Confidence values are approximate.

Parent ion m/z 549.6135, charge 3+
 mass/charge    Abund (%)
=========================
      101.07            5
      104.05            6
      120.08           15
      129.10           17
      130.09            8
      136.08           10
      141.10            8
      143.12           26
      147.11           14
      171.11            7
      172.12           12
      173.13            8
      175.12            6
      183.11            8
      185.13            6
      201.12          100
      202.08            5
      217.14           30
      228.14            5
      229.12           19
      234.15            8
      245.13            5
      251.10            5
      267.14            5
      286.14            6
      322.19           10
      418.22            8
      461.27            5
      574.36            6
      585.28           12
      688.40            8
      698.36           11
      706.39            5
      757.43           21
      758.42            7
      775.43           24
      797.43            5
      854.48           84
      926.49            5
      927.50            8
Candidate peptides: {"DLQEDASISNLNLSK": "99%"}
PTMs: none
Theoretical neutral mass: 1645.8159 Da
Precursor error: +1.7 ppm
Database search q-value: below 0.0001
Protein match: Transcriptional regulator AzlB (azlB, O07920)
Location: 15-29
Precursor neutral mass: 1645.819 Da
Fragment assignments: 101.07: Imm-Q, 129.10: y1-H2O, 130.09: y1-NH3, 147.11: y1, 201.12: a2, 229.12: b2, 234.15: y2, 461.27: y4, 574.36: y5, 688.40: y6, 757.43: y7-H2O, 775.43: y7

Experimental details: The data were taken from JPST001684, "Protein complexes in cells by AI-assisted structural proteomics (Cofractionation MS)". Species sampled: Bacillus subtilis subsp. subtilis str. 168. Sample conditions: strain: 168. Enzyme used for proteolysis: trypsin. Data acquired on Q Exactive.